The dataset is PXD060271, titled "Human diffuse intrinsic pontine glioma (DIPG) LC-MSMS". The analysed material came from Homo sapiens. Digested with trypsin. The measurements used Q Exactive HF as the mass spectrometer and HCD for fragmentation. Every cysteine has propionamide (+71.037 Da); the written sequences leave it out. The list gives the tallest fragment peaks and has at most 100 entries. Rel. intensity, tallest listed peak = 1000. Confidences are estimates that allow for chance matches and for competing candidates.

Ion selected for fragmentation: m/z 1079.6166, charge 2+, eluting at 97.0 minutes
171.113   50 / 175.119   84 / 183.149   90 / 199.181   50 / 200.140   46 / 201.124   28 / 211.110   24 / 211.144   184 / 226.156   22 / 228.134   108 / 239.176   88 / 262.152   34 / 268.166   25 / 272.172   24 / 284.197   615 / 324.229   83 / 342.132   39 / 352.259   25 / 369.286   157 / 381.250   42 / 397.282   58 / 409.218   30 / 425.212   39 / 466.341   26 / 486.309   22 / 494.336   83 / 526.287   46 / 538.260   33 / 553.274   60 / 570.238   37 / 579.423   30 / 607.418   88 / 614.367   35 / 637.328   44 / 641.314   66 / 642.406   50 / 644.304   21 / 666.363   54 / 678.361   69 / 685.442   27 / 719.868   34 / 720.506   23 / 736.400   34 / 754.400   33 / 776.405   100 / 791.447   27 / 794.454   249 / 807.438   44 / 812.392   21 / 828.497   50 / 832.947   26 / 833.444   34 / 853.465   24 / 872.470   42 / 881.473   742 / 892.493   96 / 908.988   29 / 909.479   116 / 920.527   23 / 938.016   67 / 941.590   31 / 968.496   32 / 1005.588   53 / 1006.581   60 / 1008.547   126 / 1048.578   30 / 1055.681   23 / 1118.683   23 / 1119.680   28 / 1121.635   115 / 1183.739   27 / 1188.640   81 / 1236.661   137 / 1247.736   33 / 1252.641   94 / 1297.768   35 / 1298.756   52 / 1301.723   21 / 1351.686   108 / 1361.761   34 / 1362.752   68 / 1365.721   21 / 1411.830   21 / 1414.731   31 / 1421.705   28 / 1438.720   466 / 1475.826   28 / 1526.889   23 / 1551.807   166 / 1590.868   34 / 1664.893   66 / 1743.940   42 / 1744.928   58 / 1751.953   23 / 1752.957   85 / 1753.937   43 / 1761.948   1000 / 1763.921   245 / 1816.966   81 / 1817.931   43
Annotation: 175.119 y1 +R | 262.152 y2 +S | 425.212 y3 +Y | 553.274 y4 +Q | 666.363 y5 +L | 794.454 y6 +K | 909.479 y7 +D | 1008.547 y8 +V | 1121.635 y9 +I | 1236.661 y10 +D | 1351.686 y11 +D | 1438.720 y12 +S | 719.868 y12^2 | 1551.807 y13 +I | 776.405 y13^2 | 1664.893 y14 +L | 832.947 y14^2 | 1761.948 y15 +P | 881.473 y15^2 | 938.016 y16^2 +I | 171.113 b2 +LG | 284.197 b3 +L | 397.282 b4 +I | 494.336 b5 +P | 607.418 b6 +L | 720.506 b7 +I | 1421.705 y12-NH3 | 1743.940 y15-H2O | 1744.928 y15-NH3 | 872.470 y15-H2O^2 | 1475.826 b14-NH3 | 369.286 a4 | 466.341 a5 | 579.423 a6 | 183.149 internal IP-CO | 201.124 internal IS | 211.144 internal IP | 324.229 internal LIP | 381.250 internal GLIP | 526.287 internal PLISD | 641.314 internal PLISDD | 833.444 y14^2 13C
Candidates, best first:
- LGLIPLISDDIVDKLQYSR (high)
Elemental formula: C98H164N24O30
Precursor mass error: +6.5 ppm
Cleavages seen: 17 of 18
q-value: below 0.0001
From protein: DNA-directed RNA polymerase II subunit RPB3 (POLR2C, P19387)
Residues: 68-86
Measured neutral mass: 2157.219 Da
Residues whose order the peaks leave open: L1-G2